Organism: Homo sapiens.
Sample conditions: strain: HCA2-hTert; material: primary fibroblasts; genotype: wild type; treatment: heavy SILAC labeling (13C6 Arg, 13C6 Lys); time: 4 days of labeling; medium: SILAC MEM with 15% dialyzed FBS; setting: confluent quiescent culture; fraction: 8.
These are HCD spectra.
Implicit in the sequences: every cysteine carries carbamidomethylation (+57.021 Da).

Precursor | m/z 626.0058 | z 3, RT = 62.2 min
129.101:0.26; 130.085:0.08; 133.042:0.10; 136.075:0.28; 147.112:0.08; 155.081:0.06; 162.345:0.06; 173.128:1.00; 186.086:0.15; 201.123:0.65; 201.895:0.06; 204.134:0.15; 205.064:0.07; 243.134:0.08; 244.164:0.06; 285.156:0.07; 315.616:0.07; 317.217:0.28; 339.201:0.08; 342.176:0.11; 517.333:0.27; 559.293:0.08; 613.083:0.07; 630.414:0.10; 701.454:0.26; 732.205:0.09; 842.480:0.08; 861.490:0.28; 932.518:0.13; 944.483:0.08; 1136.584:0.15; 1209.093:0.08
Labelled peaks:
y1+ +K 147.112
y2+ +G 204.134
y3+ +L 317.217
y5+ +SI 517.333
y6+ +I 630.414
y7+ +A 701.454
y8+ +C 861.490
y9+ +A 932.518
y11+ +GM(ox) 1136.584
b2+ +TV 201.123
b10+ 944.483
y1-H2O+ 129.101
y1-NH3+ 130.085
b4-H2O+ 339.201
a2+ 173.128
int(GQ) 186.086
int(GM(ox)) 205.064
int(VGQ) 285.156
int(GVGQ) 342.176
Imm-C(cam) 133.042
Proposed peptide: TVVGVGQVGM(ox)ACAISILGK
Estimated probability: 0.99
Formula: C80H142N22O25S2
Calculated mass: 1874.9958 Da
Share of listed intensity explained: 80%
Bonds covered: 10 of 18
Source protein: L-lactate dehydrogenase B chain (LDHB, P07195)
Protein's organism: Homo sapiens
Neutral mass: 1874.996 Da